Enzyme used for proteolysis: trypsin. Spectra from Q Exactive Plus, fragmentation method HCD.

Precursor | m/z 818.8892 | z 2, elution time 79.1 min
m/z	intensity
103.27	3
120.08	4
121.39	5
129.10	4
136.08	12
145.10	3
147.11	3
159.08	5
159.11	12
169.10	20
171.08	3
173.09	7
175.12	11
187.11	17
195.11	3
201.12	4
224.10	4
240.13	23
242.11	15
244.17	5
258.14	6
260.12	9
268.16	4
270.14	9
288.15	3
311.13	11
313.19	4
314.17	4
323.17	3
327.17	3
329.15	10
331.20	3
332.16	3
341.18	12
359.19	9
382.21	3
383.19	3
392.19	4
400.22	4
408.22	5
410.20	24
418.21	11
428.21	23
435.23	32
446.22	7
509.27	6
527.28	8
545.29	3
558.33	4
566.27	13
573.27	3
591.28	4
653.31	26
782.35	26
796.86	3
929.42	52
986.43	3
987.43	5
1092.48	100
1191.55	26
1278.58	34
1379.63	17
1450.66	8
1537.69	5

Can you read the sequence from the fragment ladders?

Taking the precursor at m/z 818.8892 with its charge of 2+, we get a neutral mass of 1635.764 Da.

With water plus a proton (19.018) as the starting point, the y ladder from the C-terminus reads:
y1 175.12: +156.10 = R
y3 435.23: +260.11 = possibly L/I + M(+15.99), or P + Y (order not shown)
y4 566.27: +131.04 = M
y5 653.31: +87.04 = S
y6 782.35: +129.04 = E
y7 929.42: +147.07 = F
y8 1092.48: +163.06 = Y
y9 1191.55: +99.07 = V
y10 1278.58: +87.03 = S
y11 1379.63: +101.05 = T
y12 1450.66: +71.03 = A
y13 1537.69: +87.03 = S
The last y ion falls 99.08 short of MH+, which corresponds to V

b ladder, starting at 1.007 for a proton, read from the N-terminus:
b2 187.11: +186.10 = possibly S + V (order not shown)
b3 258.14: +71.03 = A
b4 359.19: +101.05 = T
b5 446.22: +87.03 = S
b6 545.29: +99.07 = V

These steps get as far as VSATSVYFESM[260.11 Da]R, leaving the gaps open.

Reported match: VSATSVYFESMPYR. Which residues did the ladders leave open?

PY accounts for the 260.11 gap (calc. 260.116).
Whole peptide: calculated 1635.760 Da, measured 1635.764.

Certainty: very high
Peak labels:
immonium F: 120.08
immonium Y: 136.08
internal AT-CO: 145.10
internal SA: 159.08
a2+: 159.11
b2-H2O+: 169.10
internal AT: 173.09
y1+: 175.12
b2+: 187.11
b3-H2O+: 240.13
internal SAT-H2O: 242.11
b3+: 258.14
internal SAT: 260.12
internal TSV-H2O: 270.14
internal TSV: 288.15
a4+: 331.20
b4-H2O+: 341.18
b4+: 359.19
y3-NH3+: 418.21
b5-H2O+: 428.21
y3+: 435.23
b5+: 446.22
b6-H2O+: 527.28
b6+: 545.29
y4+: 566.27
y5+: 653.31
y6+: 782.35
y7+: 929.42
y8+: 1092.48
y9+: 1191.55
y10+: 1278.58
y11+: 1379.63
y12+: 1450.66
y13+: 1537.69